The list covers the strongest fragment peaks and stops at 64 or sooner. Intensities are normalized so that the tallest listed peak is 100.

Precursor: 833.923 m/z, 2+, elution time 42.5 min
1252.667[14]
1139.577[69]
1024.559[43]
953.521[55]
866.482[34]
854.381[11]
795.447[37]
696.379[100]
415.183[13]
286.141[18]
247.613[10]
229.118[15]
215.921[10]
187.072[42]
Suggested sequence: GEVELDASAVPLHSSR (99%)
Molecular formula: C70H115N21O26
Explained intensity: 96%
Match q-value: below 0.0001
Observed mass: 1665.831 Da
Peak assignments:
696.379 y6
1139.577 y11
953.521 y9
1024.559 y10
187.072 b2
795.447 y7
866.482 y8
286.141 b3
229.118 EV internal
1252.667 y12
415.183 b4
854.381 b9-H2O

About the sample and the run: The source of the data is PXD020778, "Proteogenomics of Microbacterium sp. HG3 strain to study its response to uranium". The sample was obtained from Microbacterium sp. Experimental condition: strain: HG3. The proteins underwent trypsin digestion. Measurements were performed with Q Exactive HF as the instrument.